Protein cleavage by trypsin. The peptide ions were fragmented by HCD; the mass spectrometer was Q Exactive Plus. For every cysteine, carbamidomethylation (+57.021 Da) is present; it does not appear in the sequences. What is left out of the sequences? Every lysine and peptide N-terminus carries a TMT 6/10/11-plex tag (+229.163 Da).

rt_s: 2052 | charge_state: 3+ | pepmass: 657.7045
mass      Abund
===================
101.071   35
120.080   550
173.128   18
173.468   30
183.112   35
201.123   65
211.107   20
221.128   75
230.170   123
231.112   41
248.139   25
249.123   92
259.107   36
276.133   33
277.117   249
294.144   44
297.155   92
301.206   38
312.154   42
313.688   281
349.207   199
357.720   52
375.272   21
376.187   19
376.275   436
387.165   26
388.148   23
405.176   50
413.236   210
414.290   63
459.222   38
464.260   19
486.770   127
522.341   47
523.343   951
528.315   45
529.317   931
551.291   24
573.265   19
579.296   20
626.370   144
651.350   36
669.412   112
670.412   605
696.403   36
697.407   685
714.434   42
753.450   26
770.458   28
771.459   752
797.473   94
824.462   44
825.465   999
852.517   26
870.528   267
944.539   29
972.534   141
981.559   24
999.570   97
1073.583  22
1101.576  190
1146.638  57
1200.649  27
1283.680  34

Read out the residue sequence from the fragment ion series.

The precursor sits at m/z 657.7045 with charge 3+, so the neutral mass is 1970.092 Da.

y ladder, read from the C-terminal end, beginning with water plus a proton (19.018):
y1 376.275: +357.257 = K(+229.16)
y2 523.343: +147.068 = F
y3 670.412: +147.069 = F
y4 771.459: +101.047 = T
y5 870.528: +99.069 = V
y6 999.570: +129.042 = E
y7 1146.638: +147.068 = F
Delta (MH+ - last y): 824.46 = a stretch of undetermined residues

The b ions, taken from the N-terminus, build up from a proton (1.007):
b1 301.206: +300.199 = A with the terminal +229.16
b2 414.290: +113.084 = L/I
b3 529.317: +115.027 = D
b4 626.370: +97.053 = P
b5 697.407: +71.037 = A
b6 825.465: +128.058 = Q
b7 972.534: +147.069 = F
b8 1101.576: +129.042 = E
b9 1200.649: +99.073 = V

With a calculated mass of 1970.092 Da, ALDPAQFEVTFFK is the matched peptide. The masses do not tell L from I, so that choice is not read from the ladders.

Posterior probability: 0.99
Labelled peaks:
m/z 101.071: Imm-Q
m/z 120.080: Imm-F
m/z 173.128: int. VT-CO
m/z 183.112: int. VT-H2O
m/z 201.123: int. VT
m/z 221.128: int. TF-CO
m/z 230.170: tag ion
m/z 231.112: int. TF-H2O
m/z 248.139: int. QF-CO
m/z 249.123: int. TF
m/z 259.107: int. FE-H2O
m/z 276.133: int. QF
m/z 277.117: int. FE
m/z 297.155: int. PAQ
m/z 301.206: b1
m/z 376.187: int. FEV
m/z 376.275: y1
m/z 387.165: int. QFE-H2O
m/z 405.176: int. QFE
m/z 414.290: b2
m/z 523.343: y2
m/z 529.317: b3
m/z 573.265: int. PAQFE
m/z 626.370: b4
m/z 669.412: a5
m/z 670.412: y3
m/z 697.407: b5
m/z 753.450: y4-H2O
m/z 771.459: y4
m/z 797.473: a6
m/z 825.465: b6
m/z 852.517: y5-H2O
m/z 870.528: y5
m/z 944.539: a7
m/z 972.534: b7
m/z 981.559: y6-H2O
m/z 999.570: y6
m/z 1073.583: a8
m/z 1101.576: b8
m/z 1146.638: y7
m/z 1200.649: b9
m/z 1283.680: b10-H2O